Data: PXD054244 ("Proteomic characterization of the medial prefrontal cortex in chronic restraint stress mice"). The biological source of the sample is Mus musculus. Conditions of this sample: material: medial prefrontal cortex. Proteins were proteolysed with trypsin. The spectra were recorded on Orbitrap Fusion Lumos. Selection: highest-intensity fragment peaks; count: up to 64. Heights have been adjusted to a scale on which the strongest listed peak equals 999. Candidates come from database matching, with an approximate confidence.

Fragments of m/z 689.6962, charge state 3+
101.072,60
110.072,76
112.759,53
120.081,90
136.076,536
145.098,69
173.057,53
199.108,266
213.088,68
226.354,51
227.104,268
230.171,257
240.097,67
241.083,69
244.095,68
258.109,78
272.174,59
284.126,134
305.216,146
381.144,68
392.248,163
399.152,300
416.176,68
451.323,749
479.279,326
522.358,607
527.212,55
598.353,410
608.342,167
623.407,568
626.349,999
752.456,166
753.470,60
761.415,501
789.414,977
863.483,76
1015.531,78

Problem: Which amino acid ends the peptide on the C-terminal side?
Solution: Lysine, i.e. K.

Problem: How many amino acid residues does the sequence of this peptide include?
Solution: It contains 13 residues.

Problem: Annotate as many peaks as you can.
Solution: y1+ (451.323); y2+ (522.358); y3+ (623.407); y4+ (752.456); b1+ (392.248); b2+ (479.279); b3+ (626.349); b4+ (789.414); y5-NH3+ (863.483); b3-H2O+ (608.342); a3+ (598.353); a4+ (761.415); int. GD (173.057); int. PE-CO (199.108); int. PE (227.104); int. QE-H2O (240.097); int. DQ (244.095); int. QE (258.109); int. PEG (284.126); int. PEGD (399.152); int. PEGDQ (527.212); imm Q (101.072); imm F (120.081); imm Y (136.076); intact tag (305.216)

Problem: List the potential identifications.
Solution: (tmtpro)-SSFYPEGDQETAK(tmtpro) - 90%

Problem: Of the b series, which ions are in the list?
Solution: b1, b2, b3 and b4.